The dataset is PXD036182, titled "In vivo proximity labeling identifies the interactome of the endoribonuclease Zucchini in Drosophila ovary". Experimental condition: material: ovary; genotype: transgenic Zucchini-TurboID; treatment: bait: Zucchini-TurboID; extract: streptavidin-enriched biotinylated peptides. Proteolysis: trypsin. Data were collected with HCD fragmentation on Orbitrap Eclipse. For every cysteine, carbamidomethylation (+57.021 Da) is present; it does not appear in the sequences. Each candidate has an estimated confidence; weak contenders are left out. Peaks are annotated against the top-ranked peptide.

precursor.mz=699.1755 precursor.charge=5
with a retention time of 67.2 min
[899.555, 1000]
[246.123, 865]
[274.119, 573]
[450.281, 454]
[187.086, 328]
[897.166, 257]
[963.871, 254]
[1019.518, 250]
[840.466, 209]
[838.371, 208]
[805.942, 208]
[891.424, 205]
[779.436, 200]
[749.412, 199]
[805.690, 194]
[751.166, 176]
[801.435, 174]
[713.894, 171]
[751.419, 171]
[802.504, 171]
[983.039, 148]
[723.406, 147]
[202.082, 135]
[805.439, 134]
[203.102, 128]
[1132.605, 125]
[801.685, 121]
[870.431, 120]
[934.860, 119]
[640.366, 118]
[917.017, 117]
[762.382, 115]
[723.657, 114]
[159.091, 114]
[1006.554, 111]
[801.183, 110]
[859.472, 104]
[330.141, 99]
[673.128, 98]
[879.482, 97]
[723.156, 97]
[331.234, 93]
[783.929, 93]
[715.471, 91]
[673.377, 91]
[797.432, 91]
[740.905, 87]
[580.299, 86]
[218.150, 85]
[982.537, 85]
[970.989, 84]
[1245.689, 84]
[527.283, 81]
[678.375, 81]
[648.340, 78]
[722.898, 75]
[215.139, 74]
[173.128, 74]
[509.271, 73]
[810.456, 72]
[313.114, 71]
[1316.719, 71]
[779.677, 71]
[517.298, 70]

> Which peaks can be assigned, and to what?
218.150 y2
331.234 y3
517.298 y5
648.340 y6
762.382 y7
891.424 y8
1019.518 y9
1132.605 y10
1245.689 y11
1316.719 y12
722.898 y13++
779.436 y14++
917.017 y16++
982.537 y17++
859.472 y22+++
897.166 y23+++
934.860 y24+++
963.871 y25+++
1006.554 y26+++
274.119 b2
713.894 y13-H2O++
246.123 a2
330.141 internal-SNQ
159.091 immonium W
983.039 y17++ iso1

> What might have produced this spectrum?
SWSNQSILTRQQVMFKLQALIKENMGELAK
Assignment confidence: 99%

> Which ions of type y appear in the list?
y2, y3, y5, y6, y7, y8, y9, y10, y11, y12, y13, y14, y16, y17, y22, y23, y24, y25 and y26.